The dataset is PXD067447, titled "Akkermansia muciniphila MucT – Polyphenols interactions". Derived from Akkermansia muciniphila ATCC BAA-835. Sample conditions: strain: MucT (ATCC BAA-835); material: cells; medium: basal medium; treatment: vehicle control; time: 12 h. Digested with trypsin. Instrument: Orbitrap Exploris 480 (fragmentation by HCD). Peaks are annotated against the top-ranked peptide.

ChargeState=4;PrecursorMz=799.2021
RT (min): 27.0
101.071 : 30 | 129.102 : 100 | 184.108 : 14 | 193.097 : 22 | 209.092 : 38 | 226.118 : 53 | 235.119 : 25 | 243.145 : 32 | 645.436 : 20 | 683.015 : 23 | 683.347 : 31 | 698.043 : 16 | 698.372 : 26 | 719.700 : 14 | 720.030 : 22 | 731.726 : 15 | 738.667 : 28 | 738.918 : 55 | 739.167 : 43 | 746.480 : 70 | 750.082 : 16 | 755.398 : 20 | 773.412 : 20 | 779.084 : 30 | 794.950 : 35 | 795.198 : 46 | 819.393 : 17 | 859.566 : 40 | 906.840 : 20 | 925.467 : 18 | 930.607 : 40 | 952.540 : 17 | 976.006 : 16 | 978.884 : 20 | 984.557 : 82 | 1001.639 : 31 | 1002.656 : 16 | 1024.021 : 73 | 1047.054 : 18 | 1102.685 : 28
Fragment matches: 129.102 (y1-H2O), 984.557 (y29+++), 746.480 (y7), 738.918 (y29++++ iso1), 226.118 (b2-NH3), 795.198 (precursor-NH3++++ iso1), 739.167 (y29++++ iso2), 859.566 (y8), 930.607 (y9), 794.950 (precursor-NH3++++), 243.145 (b2), 1001.639 (y10), 779.084 (b23+++), 1102.685 (y11), 738.667 (y29++++), 698.372 (b20+++ iso1), 235.119 (int PH), 645.436 (y6), 755.398 (b22+++), 698.043 (b20+++), 731.726 (b21+++)
Peptide call: NKPHVNVGTIGHVDHGKTSLTAAITSVLAKK
Probability: 60%